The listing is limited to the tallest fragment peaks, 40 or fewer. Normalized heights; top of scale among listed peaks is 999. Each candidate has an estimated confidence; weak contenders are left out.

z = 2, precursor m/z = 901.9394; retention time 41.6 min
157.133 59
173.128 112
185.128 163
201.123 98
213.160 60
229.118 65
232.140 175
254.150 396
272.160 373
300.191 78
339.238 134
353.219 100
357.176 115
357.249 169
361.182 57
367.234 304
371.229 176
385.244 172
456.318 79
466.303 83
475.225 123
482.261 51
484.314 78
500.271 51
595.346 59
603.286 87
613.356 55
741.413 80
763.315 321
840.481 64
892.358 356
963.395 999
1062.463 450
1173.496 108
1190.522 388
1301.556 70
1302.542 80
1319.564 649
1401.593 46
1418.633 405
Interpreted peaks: 232.14 -> y2 +GR; 361.18 -> y3 +E; 475.23 -> y4 +N; 603.29 -> y5 +Q; 763.32 -> y6 +C[Carbamidomethyl]; 892.36 -> y7 +E; 963.40 -> y8 +A; 1062.46 -> y9 +V; 1190.52 -> y10 +Q; 1319.56 -> y11 +E; 1418.63 -> y12 +V; 185.13 -> b2 +LA; 272.16 -> b3 +S; 385.24 -> b4 +I; 484.31 -> b5 +V; 613.36 -> b6 +E; 741.41 -> b7 +Q; 840.48 -> b8 +V; 1173.50 -> y10-NH3; 1301.56 -> y11-H2O; 1302.54 -> y11-NH3; 1401.59 -> y12-NH3; 254.15 -> b3-H2O; 367.23 -> b4-H2O; 466.30 -> b5-H2O; 595.35 -> b6-H2O; 157.13 -> a2; 357.25 -> a4; 456.32 -> a5; 173.13 -> SI-CO internal; 201.12 -> SI internal; 213.16 -> IV internal; 229.12 -> VE internal; 300.19 -> SIV internal; 357.18 -> VEQ internal; 371.23 -> ASIV internal
Leading candidate: LASIVEQVAEC[Carbamidomethyl]QNEGR (very strong)
PTMs: carbamidomethylation on C11 | Formula: C73H123N23O28S | Calculated monoisotopic mass: 1801.8629 Da | Mass error: +0.8 ppm | Backbone bonds with an ion: 13 of 15 | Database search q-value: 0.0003 | From protein: Uncharacterized protein (PSYICH_LOCUS665, A0A9P0CKB1) | Position in protein: 88-103 | Order not shown by the fragments: L1-A2, G15-R16

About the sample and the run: Organism of origin: Psylliodes chrysocephalus. The sample: material: whole body, adult females (pool of 4). enzyme=trypsin. Measured on Q Exactive (HCD).